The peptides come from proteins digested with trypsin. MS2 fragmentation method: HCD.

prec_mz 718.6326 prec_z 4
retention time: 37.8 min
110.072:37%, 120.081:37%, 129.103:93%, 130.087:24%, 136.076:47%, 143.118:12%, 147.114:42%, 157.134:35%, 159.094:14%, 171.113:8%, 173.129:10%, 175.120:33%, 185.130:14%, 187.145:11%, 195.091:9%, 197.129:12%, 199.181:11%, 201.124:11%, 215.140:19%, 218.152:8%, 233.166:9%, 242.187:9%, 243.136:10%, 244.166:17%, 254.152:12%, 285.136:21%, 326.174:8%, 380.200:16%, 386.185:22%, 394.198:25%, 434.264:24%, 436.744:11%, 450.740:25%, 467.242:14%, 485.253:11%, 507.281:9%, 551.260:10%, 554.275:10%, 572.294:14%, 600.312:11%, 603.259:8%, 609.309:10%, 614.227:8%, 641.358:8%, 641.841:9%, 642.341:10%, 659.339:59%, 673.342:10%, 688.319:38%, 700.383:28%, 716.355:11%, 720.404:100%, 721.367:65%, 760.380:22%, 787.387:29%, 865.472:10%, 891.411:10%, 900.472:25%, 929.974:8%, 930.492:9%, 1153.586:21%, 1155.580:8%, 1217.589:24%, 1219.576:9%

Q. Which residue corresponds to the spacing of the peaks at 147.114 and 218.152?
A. The separation is 71.038, consistent with alanine (A) at residue mass 71.037.

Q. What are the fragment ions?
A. y1 = 147.114, y2 = 218.152, y7 = 659.339, y8 = 760.380, y12 = 1217.589, y13(2+) = 673.342, y17(2+) = 865.472, b2 = 185.130, b5 = 551.260, b6 = 688.319, b7 = 787.387, b7(2+) = 394.198, b8 = 900.472, b8(2+) = 450.740, b9(2+) = 507.281, b11(2+) = 600.312, y1-H2O = 129.103, y1-NH3 = 130.087, y2-NH3 = 201.124, y12-CH4SO = 1153.586, a2 = 157.134, int TL-CO = 187.145, int TL-H2O = 197.129, int TL = 215.140, int LK = 242.187, int LE = 243.136, imm. H = 110.072

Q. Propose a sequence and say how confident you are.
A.
  ALNDHHVLLEGTLLKPNM[Oxidation]VTPGSEAAK: confident, 99%

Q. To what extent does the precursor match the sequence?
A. The calculated m/z is 718.6313, so the error is +1.8 ppm.

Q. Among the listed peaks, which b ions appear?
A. b2, b5, b6, b7, b8, b9 and b11.

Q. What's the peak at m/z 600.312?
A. m/z: 600.312 | Ion: b11(2+) | Description: the first 11 residues (ALNDHHVLLEG), charge 2+

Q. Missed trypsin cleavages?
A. Zero missed sites.